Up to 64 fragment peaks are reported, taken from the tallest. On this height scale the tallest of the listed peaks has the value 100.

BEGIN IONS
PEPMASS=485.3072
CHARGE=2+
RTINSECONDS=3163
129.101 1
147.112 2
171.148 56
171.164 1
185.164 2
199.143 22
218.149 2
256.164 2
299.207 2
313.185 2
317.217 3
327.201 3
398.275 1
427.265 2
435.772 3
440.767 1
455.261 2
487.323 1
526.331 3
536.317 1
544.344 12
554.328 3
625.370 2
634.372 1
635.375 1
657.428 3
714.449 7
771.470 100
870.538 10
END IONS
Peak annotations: {"147.112": "y1", "218.149": "y2", "317.217": "y3", "487.323": "y5", "544.344": "y6", "657.428": "y7", "714.449": "y8", "771.470": "y9", "870.538": "y10", "435.772": "y10 2+", "199.143": "b2", "256.164": "b3", "313.185": "b4", "129.101": "y1-H2O", "299.207": "y3-H2O", "171.148": "a2", "327.201": "VGGL internal"}
Sequence: VVGGLGGLVAK
Conf.: 0.99
Mods: none | Molecular formula: C44H80N12O12 | Precursor mass error: -2.1 ppm | Matched intensity: 92% | Bonds covered: 9 of 10 | Residues the ladder does not order: G7-L8

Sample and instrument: Organisms in this study: Yarrowia lipolytica and Rhodotorula toruloides. The sample: strain: IFO0880; material: cells; method: label-free data-dependent acquisition, Orbitrap Fusion Lumos. Proteins were cut into peptides with trypsin. Frag. method: HCD.